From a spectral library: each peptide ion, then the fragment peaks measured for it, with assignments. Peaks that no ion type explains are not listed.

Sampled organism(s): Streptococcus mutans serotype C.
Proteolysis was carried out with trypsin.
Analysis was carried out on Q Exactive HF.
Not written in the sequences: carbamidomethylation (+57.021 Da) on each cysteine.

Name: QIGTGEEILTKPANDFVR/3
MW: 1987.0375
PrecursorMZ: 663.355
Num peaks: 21
159.08 6 int GT
175.12 6 y1
187.07 12 int GE
197.13 24 int LT-H2O
214.16 22 a2
215.14 4 int LT
225.12 4 b2-NH3
230.15 7 int TK
242.15 4 b2
301.11 6 int AND
421.25 7 y3
650.32 5 y5
697.32 8 b7-H2O
721.37 6 y6
801.40 5 y7-NH3
810.40 7 b8-H2O
818.41 100 y7
923.47 4 b9-H2O
946.51 16 y8
1047.56 27 y9
1160.63 19 y10
Confidence: confident, 99%

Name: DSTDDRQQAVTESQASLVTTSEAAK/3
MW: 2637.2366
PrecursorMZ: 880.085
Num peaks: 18
216.10 13 int SQ
231.10 10 int TE
289.19 8 y3
318.13 8 int TES
600.27 10 b11-H2O²⁺
606.31 11 y6
707.36 60 y7
806.42 56 y8
874.42 14 precursor-NH3³⁺
919.51 16 y9
946.39 16 b8
1006.54 63 y10
1017.42 45 b9
1077.58 53 y11
1088.49 13 a10
1116.48 100 b10
1217.53 16 b11
1346.58 14 b12
Confidence: confident, 99%